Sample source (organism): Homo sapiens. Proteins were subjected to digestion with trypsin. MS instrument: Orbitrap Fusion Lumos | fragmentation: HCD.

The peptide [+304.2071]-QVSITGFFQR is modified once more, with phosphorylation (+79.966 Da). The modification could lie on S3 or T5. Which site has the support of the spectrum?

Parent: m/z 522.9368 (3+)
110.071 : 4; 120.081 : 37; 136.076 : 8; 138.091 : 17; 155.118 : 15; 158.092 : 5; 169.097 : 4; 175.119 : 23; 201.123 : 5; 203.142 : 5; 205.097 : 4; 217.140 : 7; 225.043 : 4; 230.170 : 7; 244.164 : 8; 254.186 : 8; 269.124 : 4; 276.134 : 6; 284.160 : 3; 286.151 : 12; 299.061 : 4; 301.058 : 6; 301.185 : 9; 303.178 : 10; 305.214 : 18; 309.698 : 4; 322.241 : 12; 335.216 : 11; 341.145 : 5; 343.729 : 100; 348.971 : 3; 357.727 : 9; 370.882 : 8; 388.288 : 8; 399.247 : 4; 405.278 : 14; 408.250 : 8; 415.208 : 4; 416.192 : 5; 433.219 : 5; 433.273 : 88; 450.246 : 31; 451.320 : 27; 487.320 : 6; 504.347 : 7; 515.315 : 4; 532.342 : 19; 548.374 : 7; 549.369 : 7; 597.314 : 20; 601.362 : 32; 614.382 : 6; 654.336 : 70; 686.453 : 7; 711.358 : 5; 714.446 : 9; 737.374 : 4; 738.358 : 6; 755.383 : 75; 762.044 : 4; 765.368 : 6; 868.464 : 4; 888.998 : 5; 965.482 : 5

The peptide is [+304.2071]-QVS[+79.9663]ITGFFQR; the site is S3. ion(s): y6 at 755.383 and y7 at 868.464 | fits: S3 | does not fit: T5.

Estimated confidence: 99%
Ion assignments: 433.273 is b1; 755.383 is y6; 654.336 is y5; 120.081 is immonium F; 601.362 is b3-H3PO4; 450.246 is y3; 175.119 is y1; 597.314 is y4; 532.342 is b2; 305.214 is tag ion; 405.278 is a1; 286.151 is y2-NH3; 303.178 is y2; 714.446 is b4-H3PO4; 504.347 is a2; 738.358 is y6-NH3; 276.134 is int(FQ); 433.219 is y3-NH3; 158.092 is y1-NH3; 868.464 is y7; 205.097 is int(GF); 515.315 is b2-NH3; 737.374 is y6-H2O